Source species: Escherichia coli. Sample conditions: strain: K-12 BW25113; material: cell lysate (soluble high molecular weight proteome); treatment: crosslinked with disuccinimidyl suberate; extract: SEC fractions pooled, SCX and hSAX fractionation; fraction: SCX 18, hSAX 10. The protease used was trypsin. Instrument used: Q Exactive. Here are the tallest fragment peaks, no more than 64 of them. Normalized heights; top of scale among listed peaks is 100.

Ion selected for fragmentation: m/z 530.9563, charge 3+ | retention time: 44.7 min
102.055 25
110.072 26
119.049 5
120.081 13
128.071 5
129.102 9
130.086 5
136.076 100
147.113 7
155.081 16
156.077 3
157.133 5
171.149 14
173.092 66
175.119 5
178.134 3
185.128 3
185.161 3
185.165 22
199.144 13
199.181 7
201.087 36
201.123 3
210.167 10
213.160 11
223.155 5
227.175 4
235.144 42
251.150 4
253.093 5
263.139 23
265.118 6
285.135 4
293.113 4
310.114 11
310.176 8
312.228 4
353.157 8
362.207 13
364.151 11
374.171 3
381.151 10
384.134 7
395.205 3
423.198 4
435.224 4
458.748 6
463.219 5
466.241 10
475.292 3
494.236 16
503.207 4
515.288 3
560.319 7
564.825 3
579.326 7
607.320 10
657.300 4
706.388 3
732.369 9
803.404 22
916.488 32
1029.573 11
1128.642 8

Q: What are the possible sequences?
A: AEYVVILAGDHIYK (prob. 0.99)

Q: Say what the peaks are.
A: y1 at 147.113; y2 at 310.176; y4 at 560.319; y6 at 732.369; y7 at 803.404; y8 at 916.488; y8^2 at 458.748; y9 at 1029.573; y9^2 at 515.288; y10 at 1128.642; y10^2 at 564.825; b2 at 201.087; b3 at 364.151; b4 at 463.219; y1-18 at 129.102; y1-17 at 130.086; a2 at 173.092; a4 at 435.224; internal-LA-28 at 157.133; internal-VV-28 at 171.149; internal-LA at 185.128; internal-VI-28 at 185.165; internal-VV at 199.144; internal-IL-28 at 199.181; internal-VI at 213.160; internal-HI-28 at 223.155; internal-IL at 227.175; internal-YV-28 at 235.144; internal-HI at 251.150; internal-DH at 253.093; internal-YV at 263.139; internal-EY-28 at 265.118; internal-EY at 293.113; internal-GDH at 310.114; internal-VVI at 312.228; internal-YVV at 362.207; internal-AGDH at 381.151; internal-GDHI at 423.198; internal-YVVI at 475.292; imm(E) at 102.055; imm(H) at 110.072; imm(Y) at 136.076

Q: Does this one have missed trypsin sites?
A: The peptide contains none.

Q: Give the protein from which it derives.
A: Glucose-1-phosphate adenylyltransferase (glgC, P0A6V3), residues 133 to 146.